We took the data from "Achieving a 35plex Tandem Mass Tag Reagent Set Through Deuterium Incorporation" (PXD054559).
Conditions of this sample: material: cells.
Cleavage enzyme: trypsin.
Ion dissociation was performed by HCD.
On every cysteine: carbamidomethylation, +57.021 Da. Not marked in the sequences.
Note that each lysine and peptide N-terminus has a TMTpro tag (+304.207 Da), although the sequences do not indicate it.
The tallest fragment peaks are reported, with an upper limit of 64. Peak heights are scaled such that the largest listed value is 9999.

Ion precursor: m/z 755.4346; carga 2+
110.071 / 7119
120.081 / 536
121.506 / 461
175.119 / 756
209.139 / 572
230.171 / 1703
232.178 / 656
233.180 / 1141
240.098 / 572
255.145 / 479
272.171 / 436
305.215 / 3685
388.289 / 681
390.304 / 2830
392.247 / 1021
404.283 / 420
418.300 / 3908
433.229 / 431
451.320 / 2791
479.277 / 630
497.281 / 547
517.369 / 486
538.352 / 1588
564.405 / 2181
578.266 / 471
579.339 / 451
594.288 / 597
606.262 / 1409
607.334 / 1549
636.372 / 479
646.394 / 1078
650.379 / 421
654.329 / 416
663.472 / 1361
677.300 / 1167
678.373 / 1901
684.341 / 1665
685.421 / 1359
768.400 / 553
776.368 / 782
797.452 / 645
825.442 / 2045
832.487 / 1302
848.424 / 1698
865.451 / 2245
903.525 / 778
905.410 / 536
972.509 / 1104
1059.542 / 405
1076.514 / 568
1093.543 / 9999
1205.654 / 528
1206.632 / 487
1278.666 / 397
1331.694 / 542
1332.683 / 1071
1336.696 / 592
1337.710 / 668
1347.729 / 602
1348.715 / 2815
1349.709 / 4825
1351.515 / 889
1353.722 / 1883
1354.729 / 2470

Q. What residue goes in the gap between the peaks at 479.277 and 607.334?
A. The difference is 128.057, which corresponds to glutamine (Q), residue mass 128.059.

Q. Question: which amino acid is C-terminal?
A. K, lysine.

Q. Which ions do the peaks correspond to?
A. 305.22 [tag ion], 451.32 [y(1)], 825.44 [b(5)], 678.37 [b(4)], 538.35 [y(2)], 607.33 [b(3)], 685.42 [y(3)], 832.49 [y(4)], 972.51 [b(6)], 392.25 [b(1)], 903.53 [y(5)], 797.45 [a(5)], 479.28 [b(2)], 120.08 [imm F], 579.34 [a(3)], 650.38 [a(4)], 1059.54 [b(7)]

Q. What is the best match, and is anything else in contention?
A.
1) SSQAFFSK | 99%

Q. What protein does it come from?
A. U3 small nucleolar ribonucleoprotein protein MPP10 (MPHOSPH10, O00566), residues 642 to 649.

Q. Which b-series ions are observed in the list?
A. b1, b2, b3, b4, b5, b6 and b7.

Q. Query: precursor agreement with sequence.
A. Theoretical m/z 755.4315; mass error +4.1 ppm.

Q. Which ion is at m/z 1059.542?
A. The ion at m/z 1059.542 is b(7), corresponding to the first 7 residues (SSQAFFS), charge 1+.